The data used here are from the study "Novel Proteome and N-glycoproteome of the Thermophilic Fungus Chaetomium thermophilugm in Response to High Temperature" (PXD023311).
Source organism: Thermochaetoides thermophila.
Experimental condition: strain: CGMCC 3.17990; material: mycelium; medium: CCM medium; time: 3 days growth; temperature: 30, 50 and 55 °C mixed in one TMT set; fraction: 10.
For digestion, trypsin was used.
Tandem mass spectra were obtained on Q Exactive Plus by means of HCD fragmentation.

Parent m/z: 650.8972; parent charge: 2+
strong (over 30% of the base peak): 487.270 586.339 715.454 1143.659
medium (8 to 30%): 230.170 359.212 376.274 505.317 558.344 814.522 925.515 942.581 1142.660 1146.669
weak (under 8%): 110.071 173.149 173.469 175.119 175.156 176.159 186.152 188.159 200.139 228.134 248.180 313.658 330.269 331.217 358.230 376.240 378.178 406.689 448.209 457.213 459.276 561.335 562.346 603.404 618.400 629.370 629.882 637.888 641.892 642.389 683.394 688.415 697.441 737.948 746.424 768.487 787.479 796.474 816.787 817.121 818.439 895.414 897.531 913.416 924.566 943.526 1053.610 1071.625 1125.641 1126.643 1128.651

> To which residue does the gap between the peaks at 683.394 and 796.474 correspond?
The interval measures 113.080 and matches leucine or isoleucine (L/I), residue mass 113.084.

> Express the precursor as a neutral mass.
By the relation M = (m/z − 1.00728) × 2, M is 1299.780 Da.

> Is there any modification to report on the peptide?
Yes (a TMT 6/10/11-plex tag on the N-terminus and a TMT 6/10/11-plex tag on K7).

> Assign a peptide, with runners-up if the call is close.
[TMT6plex]-EQVPLEK[TMT6plex]
Est. probability: 99%

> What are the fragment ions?
715.454: y4
586.339: b3
487.270: b2
230.170: cleaved tag
558.344: a3
376.274: y1
359.212: b1
814.522: y5
505.317: y2
942.581: y6
925.515: b6
331.217: a1
459.276: a2
618.400: y3
641.892: precursor-H2O^2+
796.474: b5
683.394: b4
358.230: y4^2+
697.441: y4-H2O
228.134: internal QV
924.566: y6-H2O
200.139: internal QV-CO

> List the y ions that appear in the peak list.
y1, y2, y3, y4, y5 and y6.

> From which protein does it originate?
isopentenyl-diphosphate Delta-isomerase (CTHT_0033420, G0S5S2, Chaetomium thermophilum), residues 149 to 155.

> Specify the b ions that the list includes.
b1, b2, b3, b4, b5 and b6.

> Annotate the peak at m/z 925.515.
At m/z 925.515: b6, corresponding to the first 6 residues (EQVPLE), charge 1+.